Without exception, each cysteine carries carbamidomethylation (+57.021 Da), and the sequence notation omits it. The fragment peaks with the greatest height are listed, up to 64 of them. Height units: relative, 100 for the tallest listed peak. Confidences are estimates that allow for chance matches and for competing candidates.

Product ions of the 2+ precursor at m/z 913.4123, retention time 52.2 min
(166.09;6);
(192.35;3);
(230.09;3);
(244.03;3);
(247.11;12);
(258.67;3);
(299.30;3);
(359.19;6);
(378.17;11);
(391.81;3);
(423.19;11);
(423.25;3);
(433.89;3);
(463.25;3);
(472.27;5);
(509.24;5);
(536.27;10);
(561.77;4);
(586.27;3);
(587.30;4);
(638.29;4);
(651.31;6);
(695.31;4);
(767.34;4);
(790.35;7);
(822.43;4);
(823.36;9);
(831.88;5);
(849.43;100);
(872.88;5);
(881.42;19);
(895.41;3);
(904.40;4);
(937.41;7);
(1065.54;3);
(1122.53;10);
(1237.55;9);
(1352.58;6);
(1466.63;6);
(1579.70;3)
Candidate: VM(+15.99)LNDN(+0.98)GKNQADNYGR (prob. 99%)
Molecular formula: C73H116N24O29S; Calculated monoisotopic mass: 1824.8061 Da; Precursor error: +2.2 ppm; Explained intensity: 27%; Cleavages seen: 9 of 15; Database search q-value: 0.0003; Species: Saccharomyces cerevisiae
Assignments: 509.24 [y4+], 695.31 [y6+], 823.36 [y7+], 937.41 [y8+], 1122.53 [y10+], 561.77 [y10++], 1237.55 [y11+], 1352.58 [y12+], 1466.63 [y13+], 1579.70 [y14+], 790.35 [y14++], 247.11 [b2+], 904.40 [prec-H2O++]

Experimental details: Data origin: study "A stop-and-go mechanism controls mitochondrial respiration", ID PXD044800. Derived from Saccharomyces cerevisiae. Enzyme: trypsin. Instrument: Orbitrap Exploris 480.